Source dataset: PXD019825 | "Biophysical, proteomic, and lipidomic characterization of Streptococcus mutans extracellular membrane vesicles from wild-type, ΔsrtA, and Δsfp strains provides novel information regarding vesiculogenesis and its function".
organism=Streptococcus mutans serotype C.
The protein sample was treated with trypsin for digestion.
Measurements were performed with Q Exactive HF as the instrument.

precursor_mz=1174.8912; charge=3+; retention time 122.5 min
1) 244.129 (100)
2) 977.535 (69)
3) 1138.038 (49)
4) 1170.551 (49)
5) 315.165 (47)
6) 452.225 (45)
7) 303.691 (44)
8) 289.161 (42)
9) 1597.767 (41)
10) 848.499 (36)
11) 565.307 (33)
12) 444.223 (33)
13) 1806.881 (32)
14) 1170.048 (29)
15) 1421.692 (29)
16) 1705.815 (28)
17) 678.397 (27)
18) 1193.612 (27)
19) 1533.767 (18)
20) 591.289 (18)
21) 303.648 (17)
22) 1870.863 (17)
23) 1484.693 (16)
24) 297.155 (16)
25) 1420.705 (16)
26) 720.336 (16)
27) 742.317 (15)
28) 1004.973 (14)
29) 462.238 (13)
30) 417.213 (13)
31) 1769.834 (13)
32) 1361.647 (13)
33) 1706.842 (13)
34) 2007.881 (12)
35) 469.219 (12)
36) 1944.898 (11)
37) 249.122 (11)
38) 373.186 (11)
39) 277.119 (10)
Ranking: {"TAAAFFEFEGLPAYHTGDLGSM(ox)TDEGLLLYGGR": "strong, 90%"}
Theoretical neutral mass: 3521.6449 Da
Intensity explained: 73%
Backbone bonds with an ion: 15 of 32
From protein: D-alanine--D-alanyl carrier protein ligase (dltA, Q53526)
Position in protein: 372-404
Taxon: Streptococcus mutans
Order not fixed by the main ion series: T1-A3, F6-L11, P12-H15, G17-D18, G20-M22, T23-D24, G26-L27, G31-R33
Fragment matches: 244.129 is b3, 249.122 is int. FE-CO, 277.119 is int. FE, 289.161 is y3, 297.155 is b4-H2O, 315.165 is b4, 444.223 is b5-H2O, 452.225 is y4, 462.238 is b5, 469.219 is int. PAYH, 565.307 is y5, 591.289 is b6-H2O, 678.397 is y6, 720.336 is b7-H2O, 848.499 is y8, 977.535 is y9, 1170.048 is y22(2+), 1170.551 is y22(2+)+i, 1193.612 is y11, 1420.705 is y14-CH4SO, 1484.693 is y14, 1597.767 is y15, 1769.834 is y17, 1806.881 is y18-CH4SO, 1870.863 is y18